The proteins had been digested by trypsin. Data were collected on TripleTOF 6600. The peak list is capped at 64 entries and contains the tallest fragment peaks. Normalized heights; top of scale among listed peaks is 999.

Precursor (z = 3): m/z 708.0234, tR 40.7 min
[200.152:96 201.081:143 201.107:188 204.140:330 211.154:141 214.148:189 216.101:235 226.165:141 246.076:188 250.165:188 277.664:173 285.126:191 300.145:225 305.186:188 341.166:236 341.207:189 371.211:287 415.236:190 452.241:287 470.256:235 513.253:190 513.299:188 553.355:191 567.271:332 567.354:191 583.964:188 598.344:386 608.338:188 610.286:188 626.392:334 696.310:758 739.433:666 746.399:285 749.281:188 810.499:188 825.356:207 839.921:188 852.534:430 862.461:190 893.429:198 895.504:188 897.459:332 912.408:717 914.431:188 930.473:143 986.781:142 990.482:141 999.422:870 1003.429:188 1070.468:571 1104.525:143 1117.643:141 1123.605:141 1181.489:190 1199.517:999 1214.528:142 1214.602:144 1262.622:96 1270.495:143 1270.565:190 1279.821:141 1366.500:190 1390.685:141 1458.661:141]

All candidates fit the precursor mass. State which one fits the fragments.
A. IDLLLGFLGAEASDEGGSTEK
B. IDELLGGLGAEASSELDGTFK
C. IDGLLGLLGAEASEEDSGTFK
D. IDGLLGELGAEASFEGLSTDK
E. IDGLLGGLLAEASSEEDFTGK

E (IDGLLGGLLAEASSEEDFTGK).

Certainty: confident, 99%
Matched peaks: [(204.14, "y2"), (305.19, "y3"), (452.24, "y4"), (567.27, "y5"), (608.34, "b7-18"), (696.31, "y6"), (739.43, "b8"), (825.36, "y7"), (852.53, "b9"), (912.41, "y8"), (999.42, "y9"), (1070.47, "y10"), (1123.61, "b12"), (1181.49, "y11-18"), (1199.52, "y11"), (1270.57, "y12")]